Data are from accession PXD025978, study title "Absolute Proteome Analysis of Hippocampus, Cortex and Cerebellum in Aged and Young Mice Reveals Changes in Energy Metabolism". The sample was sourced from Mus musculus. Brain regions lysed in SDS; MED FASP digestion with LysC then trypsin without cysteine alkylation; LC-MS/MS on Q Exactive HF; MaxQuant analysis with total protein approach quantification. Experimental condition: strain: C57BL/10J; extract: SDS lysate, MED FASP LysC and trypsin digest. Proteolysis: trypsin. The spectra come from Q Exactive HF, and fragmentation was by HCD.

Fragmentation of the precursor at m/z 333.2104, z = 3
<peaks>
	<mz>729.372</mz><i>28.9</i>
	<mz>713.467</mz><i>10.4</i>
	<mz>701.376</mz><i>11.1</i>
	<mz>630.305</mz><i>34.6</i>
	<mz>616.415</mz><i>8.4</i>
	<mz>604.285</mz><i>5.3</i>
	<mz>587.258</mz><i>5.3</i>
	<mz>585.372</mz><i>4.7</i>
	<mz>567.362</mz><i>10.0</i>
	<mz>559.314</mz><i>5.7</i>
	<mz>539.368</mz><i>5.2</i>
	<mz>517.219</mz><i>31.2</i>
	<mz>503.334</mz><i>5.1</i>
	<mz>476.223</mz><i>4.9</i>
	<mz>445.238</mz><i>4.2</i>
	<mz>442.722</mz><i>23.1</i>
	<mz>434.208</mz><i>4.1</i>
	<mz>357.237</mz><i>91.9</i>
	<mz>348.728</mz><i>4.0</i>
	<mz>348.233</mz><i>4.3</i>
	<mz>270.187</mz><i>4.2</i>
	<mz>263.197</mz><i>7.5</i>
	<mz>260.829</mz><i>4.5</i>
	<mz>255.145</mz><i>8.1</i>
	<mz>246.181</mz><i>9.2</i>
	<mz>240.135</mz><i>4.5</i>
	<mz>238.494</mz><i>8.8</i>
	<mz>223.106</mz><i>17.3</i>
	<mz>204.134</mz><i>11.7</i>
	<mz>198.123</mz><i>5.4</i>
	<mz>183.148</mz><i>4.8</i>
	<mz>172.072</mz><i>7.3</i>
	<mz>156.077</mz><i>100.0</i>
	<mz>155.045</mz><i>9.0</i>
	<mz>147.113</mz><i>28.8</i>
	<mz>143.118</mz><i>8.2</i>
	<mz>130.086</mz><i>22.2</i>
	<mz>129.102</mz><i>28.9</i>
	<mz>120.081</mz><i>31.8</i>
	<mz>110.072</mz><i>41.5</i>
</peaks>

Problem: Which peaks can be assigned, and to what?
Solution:
- y1 +K, 147.113
- y2 +V, 246.181
- y4 +RT, 503.334
- y5 +I, 616.415
- y6 +P, 713.467
- y6++, 357.237
- y6+++, 238.494
- b2 +NG, 172.072
- y1-H2O, 129.102
- y1-NH3, 130.086
- y6-H2O++, 348.233
- y6-NH3++, 348.728
- b2-NH3, 155.045
- PIRTV internal, 567.362

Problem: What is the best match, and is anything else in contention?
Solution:
#1 NGIPIRTVK, 0.99